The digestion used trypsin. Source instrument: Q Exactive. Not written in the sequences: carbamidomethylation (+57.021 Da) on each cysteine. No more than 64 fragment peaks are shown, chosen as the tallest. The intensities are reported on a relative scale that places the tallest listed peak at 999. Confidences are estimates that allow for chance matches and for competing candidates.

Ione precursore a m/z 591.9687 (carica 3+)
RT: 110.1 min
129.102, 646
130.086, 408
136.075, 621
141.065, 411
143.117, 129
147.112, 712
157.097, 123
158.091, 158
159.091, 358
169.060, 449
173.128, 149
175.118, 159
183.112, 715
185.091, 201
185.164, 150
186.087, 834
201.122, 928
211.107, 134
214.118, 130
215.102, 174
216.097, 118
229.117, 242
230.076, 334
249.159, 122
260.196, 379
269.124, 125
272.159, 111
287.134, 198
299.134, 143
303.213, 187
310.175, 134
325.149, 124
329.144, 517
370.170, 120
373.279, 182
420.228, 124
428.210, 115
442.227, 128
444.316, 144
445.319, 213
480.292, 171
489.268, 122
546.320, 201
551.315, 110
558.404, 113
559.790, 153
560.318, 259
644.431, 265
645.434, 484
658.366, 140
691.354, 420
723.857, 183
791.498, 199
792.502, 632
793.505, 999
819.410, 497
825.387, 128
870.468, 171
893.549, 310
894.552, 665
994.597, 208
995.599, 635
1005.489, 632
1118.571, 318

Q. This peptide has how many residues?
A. The peptide is 15 residues long.

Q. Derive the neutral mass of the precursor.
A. 1772.884 Da, obtained as 3 × (m/z − 1.00728).

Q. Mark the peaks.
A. y(1)-H2O (129.102), y(1)-NH3 (130.086), y(1) (147.112), Imm-W (159.091), a(2) (201.122), b(2)-H2O (211.107), b(2) (229.117), y(2) (303.213), b(3)-H2O (310.175), internal VDN (329.144), internal VVDN (428.210), internal DNVL (442.227), y(9) 2+ (559.790), y(5) (560.318), y(6) (691.354), y(12) 2+ (723.857), y(7) (819.410), y(8) (1005.489), y(9) (1118.571)

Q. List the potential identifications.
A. EVVDNVLWQMAADRK (prob. 99%)

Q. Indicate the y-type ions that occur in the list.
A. y1, y2, y5, y6, y7, y8, y9 and y12.